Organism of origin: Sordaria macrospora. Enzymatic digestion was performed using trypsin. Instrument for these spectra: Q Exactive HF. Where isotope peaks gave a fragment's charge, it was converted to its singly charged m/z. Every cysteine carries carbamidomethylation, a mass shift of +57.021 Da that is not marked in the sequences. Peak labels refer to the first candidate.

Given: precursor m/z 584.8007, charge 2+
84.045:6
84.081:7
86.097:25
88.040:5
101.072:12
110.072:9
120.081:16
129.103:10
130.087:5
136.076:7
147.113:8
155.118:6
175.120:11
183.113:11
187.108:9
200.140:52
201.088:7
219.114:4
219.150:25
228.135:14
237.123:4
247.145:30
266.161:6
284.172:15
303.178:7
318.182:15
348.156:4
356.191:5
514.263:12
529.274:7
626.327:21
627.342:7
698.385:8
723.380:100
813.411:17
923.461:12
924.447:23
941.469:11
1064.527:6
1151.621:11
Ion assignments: 200.14 a2 | 86.10 Imm-L/I | 924.45 y8-17 | 813.41 y7 | 284.17 y2 | 228.14 b2 | 514.26 y4 | 923.46 y8-18 | 101.07 Imm-Q | 941.47 y8 | 129.10 y1-18 | 110.07 Imm-H | 698.39 y6 | 147.11 y1 | 627.34 y5 | 84.08 Imm-K-17 | 84.05 Imm-E-18 | 266.16 y2-18 | 356.19 b3 | 130.09 y1-17 | 88.04 Imm-D
What it could be: {"NLQDAITEHK": 0.99}
Calculated mass: 1167.5884 Da; Precursor error: -1.3 ppm; Matched intensity: 47%; Cleavages seen: 7 of 9; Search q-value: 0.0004